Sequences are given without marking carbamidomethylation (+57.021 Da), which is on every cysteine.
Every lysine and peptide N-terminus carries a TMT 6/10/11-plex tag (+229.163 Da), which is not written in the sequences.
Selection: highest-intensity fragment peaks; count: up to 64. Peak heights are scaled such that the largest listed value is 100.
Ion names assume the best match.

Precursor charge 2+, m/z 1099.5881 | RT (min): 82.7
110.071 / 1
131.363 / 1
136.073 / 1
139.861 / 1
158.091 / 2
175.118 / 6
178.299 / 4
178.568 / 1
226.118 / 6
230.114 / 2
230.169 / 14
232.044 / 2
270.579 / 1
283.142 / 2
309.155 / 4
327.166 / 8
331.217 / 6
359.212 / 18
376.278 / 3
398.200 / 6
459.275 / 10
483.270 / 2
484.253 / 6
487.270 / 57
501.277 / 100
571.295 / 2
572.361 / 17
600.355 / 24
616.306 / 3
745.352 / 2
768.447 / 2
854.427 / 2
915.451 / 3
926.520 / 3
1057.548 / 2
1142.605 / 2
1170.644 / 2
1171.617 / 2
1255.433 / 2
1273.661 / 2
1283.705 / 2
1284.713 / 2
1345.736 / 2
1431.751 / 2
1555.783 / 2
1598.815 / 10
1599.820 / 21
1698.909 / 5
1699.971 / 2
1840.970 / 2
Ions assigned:
175.12 y1 +R
501.28 y4 +PQT
616.31 y5 +D
745.35 y6 +E
915.45 y8 +AV
1598.82 y15
359.21 b1 +E
487.27 b2 +Q
600.36 b3 +I
768.45 b5 +PA
926.52 b7 +GT
1057.55 b8 +M
1170.64 b9 +L
1283.71 b10 +L
158.09 y1-17
483.27 y4-18
484.25 y4-17
331.22 a1
459.28 a2
572.36 a3
226.12 int PQ
230.11 int QT
309.16 int PQT-18
327.17 int PQT
230.17 whole tag
1284.71 b10 iso1
Hits:
- EQIPAGTMLLAVEDPQTR	99%
Elemental formula: C92[13C]4H161N24[15N]O31S
Monoisotopic mass: 2197.1616 Da
Share of listed intensity explained: 81%
Bond coverage: 12 of 17
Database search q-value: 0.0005
Neutral mass: 2197.162 Da

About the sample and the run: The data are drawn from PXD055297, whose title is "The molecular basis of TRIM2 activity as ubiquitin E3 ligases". The study covers Homo sapiens and Mus musculus. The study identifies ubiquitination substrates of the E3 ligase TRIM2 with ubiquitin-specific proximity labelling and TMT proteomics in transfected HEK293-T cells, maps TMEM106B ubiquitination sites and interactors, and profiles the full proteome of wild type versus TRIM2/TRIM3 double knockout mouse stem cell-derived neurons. Experimental condition: method: TMT isobaric labelling, high pH reversed-phase fractionation, nanoLC-MS/MS DDA; fraction: fraction 10. The protease here was trypsin. Fragmentation by HCD.